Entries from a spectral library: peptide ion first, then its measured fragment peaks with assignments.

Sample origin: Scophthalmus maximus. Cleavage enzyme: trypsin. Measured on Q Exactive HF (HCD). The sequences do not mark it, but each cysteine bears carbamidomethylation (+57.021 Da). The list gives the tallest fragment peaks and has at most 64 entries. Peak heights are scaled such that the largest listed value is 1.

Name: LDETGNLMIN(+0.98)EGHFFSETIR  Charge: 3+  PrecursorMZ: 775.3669
110.071 : 0.20 "Imm-H"
120.081 : 0.18 "Imm-F"
136.076 : 0.09
147.113 : 0.11
166.061 : 0.10
172.072 : 0.09 "int. GN"
175.119 : 0.25 "y1"
183.113 : 0.23
201.123 : 0.50 "a2"
217.137 : 0.14
229.118 : 1.00 "b2"
231.098 : 0.10 "int. ET"
237.135 : 0.29
245.077 : 0.20 "int. DE"
273.119 : 0.13 "int. TGN"
285.157 : 0.16 "int. GNL"
346.125 : 0.12 "int. DET"
358.160 : 0.29 "b3"
386.203 : 0.10 "int. TGNL"
389.250 : 0.11 "y3"
459.207 : 0.11 "b4"
497.235 : 0.15
518.765 : 0.11 "y8++"
547.274 : 0.16 "y9++"
605.326 : 0.25 "y5"
611.796 : 0.28 "y10++"
613.244 : 0.16 "b6-NH3"
630.268 : 0.15 "b6"
669.310 : 0.91 "y11++"
725.359 : 0.22
725.853 : 0.79 "y12++"
742.369 : 0.10
743.358 : 0.13 "b7"
752.395 : 0.43 "y6"
769.066 : 0.15
770.046 : 0.12
782.368 : 0.09 "y13-H2O++"
790.882 : 0.21
791.374 : 0.79 "y13++"
847.425 : 0.13
847.916 : 0.36 "y14++"
887.438 : 0.09
899.462 : 0.49 "y7"
904.936 : 0.22 "y15++"
932.958 : 0.17
933.449 : 0.58 "y16++"
975.468 : 0.11
983.482 : 0.13
983.974 : 0.38 "y17++"
1036.526 : 0.17 "y8"
1039.494 : 0.16 "y18-H2O++"
1044.046 : 0.13
1044.538 : 0.21
1048.500 : 0.22 "y18++"
1048.986 : 0.22
1093.545 : 0.36 "y9"
1106.010 : 0.22 "y19++"
1106.991 : 0.09
1222.588 : 0.26 "y10"
1224.575 : 0.10
1336.642 : 0.12
1337.617 : 0.89 "y11"
1450.699 : 0.35 "y12"
1581.741 : 0.18 "y13"
Reliability: 99%

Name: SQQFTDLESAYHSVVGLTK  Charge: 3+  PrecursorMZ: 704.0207
110.071 : 0.14 "Imm-H"
120.081 : 0.34 "Imm-F"
129.102 : 0.42 "y1-H2O"
130.086 : 0.14 "y1-NH3"
136.076 : 0.26 "Imm-Y"
147.113 : 0.22 "y1"
159.092 : 0.44
166.086 : 0.12
175.119 : 0.11
181.060 : 0.29
188.103 : 0.08 "a2"
199.072 : 0.16 "b2-NH3"
201.123 : 0.16 "y4-NH3++"
203.103 : 0.08
216.098 : 1.00 "b2"
248.164 : 0.19 "y2"
327.130 : 0.16 "b3-NH3"
335.139 : 0.27
344.157 : 0.31 "b3"
352.165 : 0.11
364.151 : 0.09 "int. FTD"
418.267 : 0.20 "y4"
420.750 : 0.08 "y8++"
435.190 : 0.15
475.186 : 0.08
517.334 : 0.13 "y5"
520.278 : 0.08
537.204 : 0.08
581.317 : 0.18 "y11++"
626.320 : 0.14
640.419 : 0.08
645.841 : 0.17 "y12++"
666.320 : 0.08
666.654 : 0.11
669.340 : 0.08
672.327 : 0.10
676.346 : 0.08
677.333 : 0.08
694.836 : 0.15
702.383 : 0.27 "y13++"
746.372 : 0.09
759.894 : 0.30 "y14++"
801.407 : 0.09 "y15-H2O++"
810.416 : 0.69 "y15++"
840.497 : 0.26 "y8"
871.434 : 0.08
874.491 : 0.12
875.459 : 0.12
883.953 : 0.65 "y16++"
888.348 : 0.17
909.446 : 0.09
930.456 : 0.13
930.974 : 0.08
938.974 : 0.29 "y17-H2O++"
939.472 : 0.55 "y17-NH3++"
947.977 : 0.35 "y17++"
992.474 : 0.11
1003.544 : 0.29
1003.999 : 0.08
1056.475 : 0.26
1074.595 : 0.12 "y10"
1161.620 : 0.33 "y11"
1242.552 : 0.08
1290.661 : 0.18 "y12"
Reliability: 99%

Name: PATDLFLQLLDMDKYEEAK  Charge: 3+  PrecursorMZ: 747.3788
110.071 : 0.13
120.081 : 1.00 "Imm-F"
129.102 : 0.35 "y1-H2O"
130.087 : 0.12 "y1-NH3"
136.076 : 0.28 "Imm-Y"
141.102 : 0.74 "a2"
147.113 : 0.31 "y1"
159.092 : 0.13
166.086 : 0.10
169.097 : 0.73 "b2"
171.113 : 0.09
175.119 : 0.16
201.123 : 0.13 "y2-NH3"
218.150 : 0.32 "y2"
225.966 : 0.16
242.150 : 0.14 "a3"
270.145 : 0.14 "b3"
330.167 : 0.14 "y3-NH3"
379.708 : 0.09
385.172 : 0.23 "b4"
442.196 : 0.12
470.261 : 0.17 "a5"
477.234 : 0.11 "int. TDLF"
498.258 : 0.16 "b5"
555.278 : 0.13
590.313 : 0.11
617.326 : 0.17 "a6"
621.289 : 0.12 "y10++"
635.356 : 0.27
639.299 : 0.15 "y5"
645.324 : 0.30 "b6"
692.450 : 0.11
733.355 : 0.15 "y12-NH3++"
741.372 : 0.19 "prec-H2O+++"
741.710 : 0.29 "prec-NH3+++"
741.862 : 0.10 "y12++"
758.406 : 0.20 "b7"
767.393 : 0.13 "y6"
798.405 : 0.19 "y13++"
841.454 : 0.14
868.454 : 0.11 "b8-H2O"
871.937 : 0.17 "y14++"
872.440 : 0.21 "y14++ M+1"
881.471 : 0.12
882.443 : 0.20
886.468 : 0.23 "b8"
907.461 : 0.10
910.481 : 0.13
928.483 : 0.13 "y15++"
928.983 : 0.17 "y15++ M+1"
981.552 : 0.10
986.494 : 0.18
999.549 : 0.18 "b9"
1008.519 : 0.14
1013.469 : 0.24 "y8"
1036.524 : 0.49 "y17++"
1072.038 : 0.25 "y18++"
1128.485 : 0.50 "y9"
1208.612 : 0.13
1241.576 : 0.44 "y10"
1259.643 : 0.10
1354.653 : 0.35 "y11"
1466.696 : 0.10
1483.699 : 0.10
Reliability: 99%

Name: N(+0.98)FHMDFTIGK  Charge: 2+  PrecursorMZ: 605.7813
110.071 : 0.31 "Imm-H"
115.087 : 0.05
120.081 : 0.19 "Imm-F"
129.102 : 0.29 "y1-H2O"
130.086 : 0.08 "y1-NH3"
136.076 : 0.91
143.118 : 0.08
147.112 : 0.18 "y1"
157.134 : 0.09
175.119 : 0.12
186.124 : 0.05 "y2-H2O"
204.135 : 0.25 "y2"
226.119 : 0.10
234.147 : 0.18
235.108 : 0.09 "a2"
240.136 : 0.05
244.093 : 0.06
278.115 : 0.06
292.660 : 0.17
317.219 : 0.05 "y3"
342.178 : 0.07
345.177 : 0.07
348.209 : 0.06
359.205 : 0.22
363.187 : 0.05
400.164 : 0.06 "b3"
445.235 : 0.07
474.734 : 0.40 "y8++"
499.289 : 0.10
510.255 : 0.19
523.277 : 0.09
548.270 : 0.09 "y9++"
548.781 : 0.08
556.290 : 0.08
565.339 : 0.05 "y5"
584.314 : 1.00
612.372 : 0.08
623.339 : 0.13
637.347 : 0.08
655.356 : 0.10
680.363 : 0.10 "y6"
695.411 : 0.06
697.401 : 0.09
713.416 : 0.06
726.394 : 0.36
752.381 : 0.07
768.438 : 0.06
784.453 : 0.16
811.404 : 0.18 "y7"
812.388 : 0.07
825.454 : 0.22
849.401 : 0.05
861.455 : 0.06
866.423 : 0.11
876.333 : 0.12 "b7-H2O"
877.353 : 0.06
889.457 : 0.24
894.344 : 0.05 "b7"
948.483 : 0.11
1029.482 : 0.09
1030.505 : 0.07
1045.541 : 0.11
1116.595 : 0.08
1117.580 : 0.08
Reliability: 99%